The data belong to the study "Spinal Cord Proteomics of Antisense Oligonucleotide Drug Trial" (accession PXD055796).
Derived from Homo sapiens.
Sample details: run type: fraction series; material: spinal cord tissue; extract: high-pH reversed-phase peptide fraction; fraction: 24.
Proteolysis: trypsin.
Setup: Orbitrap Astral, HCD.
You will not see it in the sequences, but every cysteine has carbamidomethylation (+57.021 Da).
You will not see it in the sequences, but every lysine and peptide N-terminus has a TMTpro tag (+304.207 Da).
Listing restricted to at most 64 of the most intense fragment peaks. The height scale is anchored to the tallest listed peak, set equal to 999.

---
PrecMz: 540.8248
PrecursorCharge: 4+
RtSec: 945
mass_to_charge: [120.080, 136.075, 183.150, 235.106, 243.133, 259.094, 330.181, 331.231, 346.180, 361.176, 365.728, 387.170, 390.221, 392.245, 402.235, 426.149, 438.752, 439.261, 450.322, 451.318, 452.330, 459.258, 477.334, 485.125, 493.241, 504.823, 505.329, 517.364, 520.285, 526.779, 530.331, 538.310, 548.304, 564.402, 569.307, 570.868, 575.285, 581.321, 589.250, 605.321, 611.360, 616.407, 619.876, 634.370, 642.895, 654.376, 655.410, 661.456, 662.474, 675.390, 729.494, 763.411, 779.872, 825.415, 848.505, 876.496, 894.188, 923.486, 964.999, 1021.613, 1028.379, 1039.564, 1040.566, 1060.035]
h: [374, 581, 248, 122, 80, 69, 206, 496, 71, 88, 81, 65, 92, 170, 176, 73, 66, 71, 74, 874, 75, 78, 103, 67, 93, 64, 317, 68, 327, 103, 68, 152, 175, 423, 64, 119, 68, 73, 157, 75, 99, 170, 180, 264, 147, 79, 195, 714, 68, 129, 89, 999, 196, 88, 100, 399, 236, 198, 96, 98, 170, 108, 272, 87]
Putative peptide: SLEEIYLFSLPIK
Probability: 0.99
Precursor error: -1.8 ppm; Matched intensity: 54%; Backbone bonds with an ion: 10 of 12; Protein match: Small ribosomal subunit protein uS5 (RPS2, P15880); Neutral mass: 2159.270 Da
Fragment ions: y1+ (451.318), y2+ (564.402), y3+ (661.456), y3++ (331.231), y6++ (504.823), y8++ (642.895), b1+ (392.245), b2+ (505.329), b3+ (634.370), b4+ (763.411), b5+ (876.496), b6+ (1039.564), a2+ (477.334), a5+ (848.505), internal FS (235.106), internal LE (243.133), internal EE (259.094), immonium F (120.080), immonium Y (136.075)